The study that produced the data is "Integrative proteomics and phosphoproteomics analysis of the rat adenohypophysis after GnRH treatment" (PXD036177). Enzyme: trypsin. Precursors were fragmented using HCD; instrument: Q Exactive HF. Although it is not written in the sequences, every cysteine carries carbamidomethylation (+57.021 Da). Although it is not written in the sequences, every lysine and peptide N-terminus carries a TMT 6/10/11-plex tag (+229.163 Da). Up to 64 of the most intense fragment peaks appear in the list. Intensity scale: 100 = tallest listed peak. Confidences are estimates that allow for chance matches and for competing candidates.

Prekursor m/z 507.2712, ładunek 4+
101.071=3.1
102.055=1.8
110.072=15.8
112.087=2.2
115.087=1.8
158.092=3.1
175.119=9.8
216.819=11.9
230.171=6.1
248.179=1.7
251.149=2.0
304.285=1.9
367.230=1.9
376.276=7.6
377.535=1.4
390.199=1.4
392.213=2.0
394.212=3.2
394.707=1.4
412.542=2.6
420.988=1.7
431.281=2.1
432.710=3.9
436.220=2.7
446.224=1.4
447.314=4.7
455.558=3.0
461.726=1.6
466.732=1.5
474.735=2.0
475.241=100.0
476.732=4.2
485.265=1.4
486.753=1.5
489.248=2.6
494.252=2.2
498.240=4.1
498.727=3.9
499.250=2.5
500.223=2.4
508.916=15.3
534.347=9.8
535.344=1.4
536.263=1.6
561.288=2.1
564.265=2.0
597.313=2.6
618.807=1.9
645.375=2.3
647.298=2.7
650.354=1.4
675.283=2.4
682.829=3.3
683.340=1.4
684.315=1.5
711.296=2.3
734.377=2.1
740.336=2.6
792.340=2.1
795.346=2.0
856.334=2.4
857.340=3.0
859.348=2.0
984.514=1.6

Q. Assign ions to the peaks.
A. 376.28 = y1 +K, 447.31 = y2 +A, 534.35 = y3 +S, 367.23 = b1 +H, 597.31 = b3 +TE, 734.38 = b4 +H, 436.22 = b5^2 +H, 984.51 = b6 +L, 561.29 = b7^2 +H, 412.54 = b8^3 +N, 682.83 = b9^2 +E, 455.56 = b9^3, 498.24 = b10^3 +Q, 645.38 = y4-17, 101.07 = immonium Q, 102.06 = immonium E, 110.07 = immonium H, 230.17 = cleaved tag

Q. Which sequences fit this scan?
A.
1. HTEHHLHNEQSAK	high, 99%

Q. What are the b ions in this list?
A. b1, b3, b4, b5, b6, b7, b8, b9 and b10.